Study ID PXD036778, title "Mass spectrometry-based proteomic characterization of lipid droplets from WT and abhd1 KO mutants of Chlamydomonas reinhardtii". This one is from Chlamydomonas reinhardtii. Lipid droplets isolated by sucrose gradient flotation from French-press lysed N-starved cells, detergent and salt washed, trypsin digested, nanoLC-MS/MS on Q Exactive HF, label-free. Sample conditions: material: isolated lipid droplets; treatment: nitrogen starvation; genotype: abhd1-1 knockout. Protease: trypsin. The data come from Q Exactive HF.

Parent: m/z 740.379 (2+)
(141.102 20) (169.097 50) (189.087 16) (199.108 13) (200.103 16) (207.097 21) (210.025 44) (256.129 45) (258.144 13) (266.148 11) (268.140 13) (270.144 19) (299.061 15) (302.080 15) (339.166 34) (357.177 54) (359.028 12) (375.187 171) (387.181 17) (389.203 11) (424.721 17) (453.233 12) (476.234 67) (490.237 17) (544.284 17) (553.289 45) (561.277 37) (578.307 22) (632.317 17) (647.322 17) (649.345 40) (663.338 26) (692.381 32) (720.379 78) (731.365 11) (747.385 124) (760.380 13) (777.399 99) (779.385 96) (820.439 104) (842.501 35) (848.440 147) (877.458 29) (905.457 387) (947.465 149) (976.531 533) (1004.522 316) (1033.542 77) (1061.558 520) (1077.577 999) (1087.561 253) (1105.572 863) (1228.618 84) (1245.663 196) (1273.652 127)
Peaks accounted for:
- 141.102: internal-PA-28
- 169.097: internal-PA
- 189.087: y2-18
- 199.108: internal-TP
- 200.103: internal-AAG
- 207.097: y2
- 256.129: internal-PAS
- 258.144: internal-GVT
- 268.140: b2
- 270.144: internal-TPA
- 357.177: y4-18
- 375.187: y4
- 389.203: b9^2+
- 424.721: b10^2+
- 453.233: b11^2+
- 476.234: y5
- 490.237: b5-17
- 544.284: b13-18^2+
- 553.289: b13^2+
- 561.277: b6-17
- 578.307: b6
- 632.317: y7
- 649.345: b7
- 692.381: a8
- 720.379: b8
- 731.365: parent-18^2+
- 760.380: y9
- 777.399: b9
- 820.439: a10
- 848.440: b10
- 877.458: a11
- 905.457: b11
- 976.531: a12
- 1004.522: b12
- 1077.577: a13
- 1087.561: b13-18
- 1105.572: b13
- 1245.663: a15
- 1273.652: b15
Likeliest peptide: [Gln->pyro-Glu]-QRPAAAAAGAGVTPAST
Probability: 99%
Modifications: cyclisation to pyroglutamate on the N-terminus
Elemental formula: C62H102N20O22
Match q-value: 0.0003
Order not fixed by the main ion series: Q1-R2, P3-A6, P14-A15, S16-T17